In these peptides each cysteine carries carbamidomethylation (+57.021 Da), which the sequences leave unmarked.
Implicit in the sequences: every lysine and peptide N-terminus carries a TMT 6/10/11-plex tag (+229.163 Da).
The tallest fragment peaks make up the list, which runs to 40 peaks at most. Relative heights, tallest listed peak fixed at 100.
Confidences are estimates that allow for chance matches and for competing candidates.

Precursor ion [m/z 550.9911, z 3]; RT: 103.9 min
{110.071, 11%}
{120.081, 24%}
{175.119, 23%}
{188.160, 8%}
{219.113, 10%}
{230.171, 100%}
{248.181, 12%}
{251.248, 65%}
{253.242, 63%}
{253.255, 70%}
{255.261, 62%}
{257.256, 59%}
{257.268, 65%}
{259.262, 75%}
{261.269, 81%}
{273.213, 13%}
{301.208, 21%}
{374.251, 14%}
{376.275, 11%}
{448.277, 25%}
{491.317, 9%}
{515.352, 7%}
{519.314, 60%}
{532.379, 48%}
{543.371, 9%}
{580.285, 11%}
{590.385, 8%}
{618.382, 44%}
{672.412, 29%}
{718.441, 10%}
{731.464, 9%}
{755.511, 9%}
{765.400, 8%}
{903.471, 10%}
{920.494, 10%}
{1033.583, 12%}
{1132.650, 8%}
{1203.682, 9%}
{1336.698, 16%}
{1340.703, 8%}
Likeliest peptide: AFAVLSDADKR
Reliability: very high
PTMs: only the fixed ones
Formula: C68[13C]8H125N17[15N]2O21
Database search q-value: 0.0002
Protein match: DnaJ homolog subfamily B member 12 (MGAL_10B074931, A0A8B6G9I6)
Residues: 158-168
Taxon: Mytilus galloprovincialis
Residues whose order the peaks leave open: S6-D7, A8-D9
Assigned peaks: 230.171 (intact tag) | 519.314 (b3) | 532.379 (y2) | 618.382 (b4) | 448.277 (b2) | 120.081 (imm(F)) | 175.119 (y1) | 301.208 (b1) | 273.213 (a1) | 1033.583 (y7) | 920.494 (y6) | 718.441 (y4) | 903.471 (y6-17) | 491.317 (a3) | 1203.682 (y9) | 731.464 (b5) | 590.385 (a4) | 1132.650 (y8) | 515.352 (y2-17)

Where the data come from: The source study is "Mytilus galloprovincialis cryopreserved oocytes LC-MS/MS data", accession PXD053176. The sample material stems from Mytilus galloprovincialis. Proteins were digested with trypsin. Instrument of acquisition: LTQ Orbitrap Elite.